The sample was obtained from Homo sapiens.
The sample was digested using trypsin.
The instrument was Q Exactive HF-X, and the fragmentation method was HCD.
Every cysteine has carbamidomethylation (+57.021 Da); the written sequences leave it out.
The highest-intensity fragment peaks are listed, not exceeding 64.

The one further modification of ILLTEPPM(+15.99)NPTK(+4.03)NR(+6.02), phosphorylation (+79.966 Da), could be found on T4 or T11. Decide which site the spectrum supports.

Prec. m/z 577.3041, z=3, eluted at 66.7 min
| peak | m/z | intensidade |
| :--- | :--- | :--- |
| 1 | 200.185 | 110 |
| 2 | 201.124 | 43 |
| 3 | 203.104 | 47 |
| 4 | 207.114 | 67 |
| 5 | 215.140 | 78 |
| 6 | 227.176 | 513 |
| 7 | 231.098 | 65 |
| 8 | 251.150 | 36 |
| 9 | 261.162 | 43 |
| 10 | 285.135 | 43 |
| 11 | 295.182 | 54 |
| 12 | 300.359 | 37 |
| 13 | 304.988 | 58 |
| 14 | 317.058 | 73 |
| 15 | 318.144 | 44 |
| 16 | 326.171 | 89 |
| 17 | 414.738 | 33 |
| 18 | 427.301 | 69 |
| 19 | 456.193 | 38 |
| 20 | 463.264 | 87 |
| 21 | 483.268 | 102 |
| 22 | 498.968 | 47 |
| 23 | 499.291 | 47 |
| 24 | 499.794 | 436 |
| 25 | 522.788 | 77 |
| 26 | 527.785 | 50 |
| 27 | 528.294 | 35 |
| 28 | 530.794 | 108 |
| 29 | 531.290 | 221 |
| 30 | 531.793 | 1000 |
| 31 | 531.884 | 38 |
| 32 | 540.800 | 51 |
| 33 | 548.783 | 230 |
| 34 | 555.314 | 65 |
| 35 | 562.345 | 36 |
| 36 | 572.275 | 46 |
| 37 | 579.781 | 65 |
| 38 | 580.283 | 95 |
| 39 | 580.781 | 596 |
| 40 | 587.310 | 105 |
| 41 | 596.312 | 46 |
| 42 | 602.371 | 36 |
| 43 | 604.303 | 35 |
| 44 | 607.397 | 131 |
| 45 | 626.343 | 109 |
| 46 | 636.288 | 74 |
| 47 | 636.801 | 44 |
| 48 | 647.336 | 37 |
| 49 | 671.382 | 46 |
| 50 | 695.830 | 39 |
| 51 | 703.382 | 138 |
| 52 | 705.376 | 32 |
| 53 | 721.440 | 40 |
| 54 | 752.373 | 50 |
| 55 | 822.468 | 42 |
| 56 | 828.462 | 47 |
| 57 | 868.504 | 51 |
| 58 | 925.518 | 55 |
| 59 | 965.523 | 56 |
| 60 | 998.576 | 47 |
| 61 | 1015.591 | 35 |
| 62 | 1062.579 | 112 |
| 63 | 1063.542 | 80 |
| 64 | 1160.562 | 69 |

y9^2+ at 580.781, y5 at 705.376 and y9 at 1160.562 can be matched with the modification on T11, but not with it on T4. So it is T11: ILLTEPPM(+15.99)NPT(+79.97)K(+4.03)NR(+6.02).

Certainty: 99%
Fragment ions: 531.793: y9-H3PO4^2+, 580.781: y9^2+, 227.176: b2, 548.783: y9-CH4SO^2+, 703.382: y12-H3PO4^2+, 607.397: y5-H3PO4, 1062.579: y9-H3PO4, 483.268: y8-H3PO4^2+, 215.140: internal LT, 636.288: y10-H2O^2+, 427.301: y3, 1160.562: y9, 231.098: internal TE, 965.523: y8-H3PO4, 295.182: y2, 752.373: y12^2+, 203.104: internal TE-CO, 572.275: y9-NH3^2+, 596.312: y10-H3PO4^2+, 721.440: y6-H3PO4, 695.830: y11^2+, 456.193: internal PPM(+15.99)N, 705.376: y5